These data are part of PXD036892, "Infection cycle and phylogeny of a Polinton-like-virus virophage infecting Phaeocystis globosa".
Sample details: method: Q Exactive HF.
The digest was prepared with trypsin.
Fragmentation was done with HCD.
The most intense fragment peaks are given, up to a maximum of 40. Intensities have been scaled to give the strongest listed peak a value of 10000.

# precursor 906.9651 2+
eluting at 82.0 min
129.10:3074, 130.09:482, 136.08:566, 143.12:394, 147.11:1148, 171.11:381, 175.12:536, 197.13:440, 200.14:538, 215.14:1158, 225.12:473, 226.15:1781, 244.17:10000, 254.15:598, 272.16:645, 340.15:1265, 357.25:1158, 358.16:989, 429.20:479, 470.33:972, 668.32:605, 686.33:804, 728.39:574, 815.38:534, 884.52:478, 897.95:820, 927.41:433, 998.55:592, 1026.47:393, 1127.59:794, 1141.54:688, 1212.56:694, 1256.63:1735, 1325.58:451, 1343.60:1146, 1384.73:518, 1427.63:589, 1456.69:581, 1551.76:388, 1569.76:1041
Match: ELDAKEENGELDLLPK, probability 99%
Elemental formula: C78H129N19O30
Monoisotopic mass: 1811.9153 Da
Intensity explained: 83%
Bond coverage: 9 of 15
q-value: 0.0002
Neutral mass: 1811.916 Da
Order not fixed by the main ion series: E1-D3, N8-D12
Peak identities:
129.10 y1-H2O
130.09 y1-NH3
147.11 y1
200.14 internal-AK
215.14 a2
225.12 b2-H2O
226.15 y2-H2O
244.17 y2
340.15 b3-H2O
357.25 y3
358.16 b3
429.20 b4
470.33 y4
668.32 b6-H2O
686.33 b6
728.39 y13^2+
815.38 b7
897.95 prec-H2O^2+
998.55 y9
1127.59 y10
1256.63 y11
1325.58 b12-H2O
1343.60 b12
1384.73 y12
1456.69 b13
1551.76 b14-H2O
1569.76 b14